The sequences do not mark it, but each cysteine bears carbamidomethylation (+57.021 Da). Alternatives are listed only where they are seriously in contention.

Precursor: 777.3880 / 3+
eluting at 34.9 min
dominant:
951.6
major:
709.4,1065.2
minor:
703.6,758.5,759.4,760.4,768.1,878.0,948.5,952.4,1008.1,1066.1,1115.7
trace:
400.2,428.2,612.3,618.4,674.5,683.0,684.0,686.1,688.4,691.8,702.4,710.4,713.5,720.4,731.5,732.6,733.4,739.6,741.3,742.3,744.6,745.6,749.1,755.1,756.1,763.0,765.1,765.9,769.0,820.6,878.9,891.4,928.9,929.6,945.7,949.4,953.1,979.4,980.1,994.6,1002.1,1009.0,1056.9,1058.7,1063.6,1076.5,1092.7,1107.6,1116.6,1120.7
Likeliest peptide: FGPATTQKEFFQGCIM(ox)QPVK
Estimated confidence: 90%
Modified residues: oxidation on M16
Elemental formula: C105H160N26O30S2
Theoretical neutral mass: 2329.1235 Da
Matched intensity: 20%
Cleavages seen: 10 of 19
Measured neutral mass: 2329.142 Da
Termini: one end was not made by the enzyme
What each peak is:
612.3 → y10^2
618.4 → y5
691.8 → b12^2
703.6 → b7 or y18-H2O^3
709.4 → y18^3
720.4 → b13^2
731.5 → y6
891.4 → y7
928.9 → y15^2
948.5 → y8
949.4 → y8 isotope
979.4 → y16^2
994.6 → b17^2
1063.6 → y18^2
1076.5 → y9
1107.6 → b10

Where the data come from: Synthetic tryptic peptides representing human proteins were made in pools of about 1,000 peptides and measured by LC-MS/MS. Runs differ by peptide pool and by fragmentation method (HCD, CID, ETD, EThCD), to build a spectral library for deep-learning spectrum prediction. Setup: Orbitrap Fusion ETD, CID. Expect fragment mass errors of up to 0.5 m/z. Sample: chemically synthesised peptides.